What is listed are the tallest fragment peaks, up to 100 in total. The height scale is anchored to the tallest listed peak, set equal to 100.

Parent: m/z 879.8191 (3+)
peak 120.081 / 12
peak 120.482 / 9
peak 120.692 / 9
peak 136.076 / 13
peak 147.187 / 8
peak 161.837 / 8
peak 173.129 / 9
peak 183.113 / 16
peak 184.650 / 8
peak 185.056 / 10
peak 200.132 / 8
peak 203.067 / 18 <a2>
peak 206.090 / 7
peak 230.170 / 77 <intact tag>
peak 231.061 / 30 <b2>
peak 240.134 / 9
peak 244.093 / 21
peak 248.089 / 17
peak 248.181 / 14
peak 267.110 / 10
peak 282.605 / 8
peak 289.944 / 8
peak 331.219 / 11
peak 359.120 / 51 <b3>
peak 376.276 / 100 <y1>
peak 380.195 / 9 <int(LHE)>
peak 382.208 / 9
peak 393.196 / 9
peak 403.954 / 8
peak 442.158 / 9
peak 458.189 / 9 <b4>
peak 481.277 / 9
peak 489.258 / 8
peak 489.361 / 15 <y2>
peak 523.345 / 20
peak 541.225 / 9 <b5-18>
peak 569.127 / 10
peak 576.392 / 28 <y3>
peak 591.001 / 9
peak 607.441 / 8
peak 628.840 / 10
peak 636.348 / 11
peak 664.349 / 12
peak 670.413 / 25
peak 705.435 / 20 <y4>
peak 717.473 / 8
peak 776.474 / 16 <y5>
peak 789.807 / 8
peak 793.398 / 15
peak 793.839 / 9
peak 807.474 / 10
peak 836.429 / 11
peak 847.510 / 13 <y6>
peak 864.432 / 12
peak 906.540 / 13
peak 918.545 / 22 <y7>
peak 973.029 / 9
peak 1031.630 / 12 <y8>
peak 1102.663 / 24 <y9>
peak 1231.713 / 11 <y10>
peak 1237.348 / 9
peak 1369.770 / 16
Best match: DDQVTVIGAGVTLHEALAAAESLK(tmt) - high, 99%
PTMs: a TMT 6/10/11-plex tag on K24; Calculated monoisotopic mass: 2636.4224 Da; Error: +5.0 ppm; Matched intensity: 48%; Backbone bonds with an ion: 13 of 23; Source protein: Transketolase (Tkt, P40142); Position in protein: 500-523

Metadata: Species: Mus musculus. Conditions of this sample: material: spinal cord, Triton X-100 insoluble fraction; extract: 0.5% Triton X-100 insoluble fraction. Digestion of the proteins employed trypsin. Source instrument: Orbitrap Fusion Lumos.